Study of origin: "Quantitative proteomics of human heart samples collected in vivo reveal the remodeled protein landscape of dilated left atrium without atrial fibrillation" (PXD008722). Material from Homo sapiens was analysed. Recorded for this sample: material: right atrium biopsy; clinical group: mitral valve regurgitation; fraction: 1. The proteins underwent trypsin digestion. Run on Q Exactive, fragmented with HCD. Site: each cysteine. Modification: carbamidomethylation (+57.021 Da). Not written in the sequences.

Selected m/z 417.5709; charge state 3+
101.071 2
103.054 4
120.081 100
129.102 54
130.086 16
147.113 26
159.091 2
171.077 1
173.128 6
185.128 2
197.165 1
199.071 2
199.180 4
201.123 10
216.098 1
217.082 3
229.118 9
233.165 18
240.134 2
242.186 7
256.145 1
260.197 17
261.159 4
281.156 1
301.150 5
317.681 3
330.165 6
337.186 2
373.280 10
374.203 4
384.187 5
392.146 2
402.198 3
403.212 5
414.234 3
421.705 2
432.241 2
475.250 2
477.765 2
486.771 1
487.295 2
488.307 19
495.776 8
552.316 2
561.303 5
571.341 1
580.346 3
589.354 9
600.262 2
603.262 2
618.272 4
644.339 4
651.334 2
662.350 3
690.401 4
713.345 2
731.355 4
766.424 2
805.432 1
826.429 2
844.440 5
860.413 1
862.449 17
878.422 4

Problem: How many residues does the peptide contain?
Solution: 11 residues in total.

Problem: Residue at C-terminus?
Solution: That is lysine (K).

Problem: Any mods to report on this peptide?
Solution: No, none.

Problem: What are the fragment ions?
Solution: 147.113: y1, 260.197: y2, 373.280: y3, 488.307: y4, 589.354: y5, 690.401: y6, 805.432: y7, 862.449: y8, 495.776: y9^2, 552.316: y10^2, 261.159: b2, 561.303: b5, 281.156: b5^2, 662.350: b6, 878.422: b8, 129.102: y1-H2O, 130.086: y1-NH3, 242.186: y2-H2O, 571.341: y5-H2O, 844.440: y8-H2O, 486.771: y9-H2O^2, 644.339: b6-H2O, 860.413: b8-H2O, 233.165: a2, 199.071: int(DT-H2O), 201.123: int(DL-CO), 217.082: int(DT), 229.118: int(DL), 301.150: int(KGD), 330.165: int(TDL), 402.198: int(KGDT), 414.234: int(LKGD), 120.081: imm. F

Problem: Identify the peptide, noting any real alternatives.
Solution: FLKGDTTDLLK
Reliability: confident, 99%

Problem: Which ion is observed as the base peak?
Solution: m/z 120.081: imm. F, the immonium ion of phenylalanine.

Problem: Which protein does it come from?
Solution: Centromere/kinetochore protein zw10 homolog (ZW10, O43264), residues 380 to 390.

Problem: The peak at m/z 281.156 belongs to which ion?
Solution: The ion at m/z 281.156 is b5^2, corresponding to the first 5 residues (FLKGD), charge 2+.